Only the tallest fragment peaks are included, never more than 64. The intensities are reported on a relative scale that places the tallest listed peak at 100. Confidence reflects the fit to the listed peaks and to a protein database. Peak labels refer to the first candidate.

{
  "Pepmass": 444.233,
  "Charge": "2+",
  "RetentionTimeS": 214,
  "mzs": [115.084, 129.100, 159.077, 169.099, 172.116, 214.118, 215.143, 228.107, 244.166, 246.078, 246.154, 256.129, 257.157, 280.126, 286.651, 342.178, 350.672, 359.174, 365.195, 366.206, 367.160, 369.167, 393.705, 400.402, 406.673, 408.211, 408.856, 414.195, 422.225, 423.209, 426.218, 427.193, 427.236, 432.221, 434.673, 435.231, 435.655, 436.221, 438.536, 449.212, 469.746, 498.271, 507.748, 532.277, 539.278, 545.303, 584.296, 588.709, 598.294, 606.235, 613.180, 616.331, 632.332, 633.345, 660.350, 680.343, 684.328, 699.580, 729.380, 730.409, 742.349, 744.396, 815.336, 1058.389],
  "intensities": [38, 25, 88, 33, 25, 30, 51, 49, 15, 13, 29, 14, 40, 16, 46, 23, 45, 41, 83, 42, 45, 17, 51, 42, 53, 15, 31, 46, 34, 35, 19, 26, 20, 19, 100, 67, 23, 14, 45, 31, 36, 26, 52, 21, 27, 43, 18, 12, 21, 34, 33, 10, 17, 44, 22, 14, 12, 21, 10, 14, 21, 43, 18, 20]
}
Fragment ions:
ion	m/z
y6	545.30
y7	632.33
y8	729.38
y8^2	365.20
y9^2	393.71
b2	159.08
b3	256.13
b5	414.20
b8	684.33
y1-H2O	129.10
y3-H2O	257.16
parent-H2O^2	435.23
Proposed peptide: TGPSAAQAGK
Match confidence: firm
PTMs: none
Chemical formula: C36H62N12O14
Cleavages seen: 6 of 9
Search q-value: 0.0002
Protein: Treacle protein (TCOF1, Q13428)
Position in protein: 919-928
Neutral mass: 886.451 Da
Residues the ladder does not order: A6-A8, G9-K10

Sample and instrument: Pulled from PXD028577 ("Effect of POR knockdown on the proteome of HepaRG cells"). Species of origin: Homo sapiens. Experimental condition: strain: HepaRG; material: differentiated HepaRG cells; genotype: vector control. Proteolysis: trypsin. The instrument used was 6550 iFunnel Q-TOF LC/MS.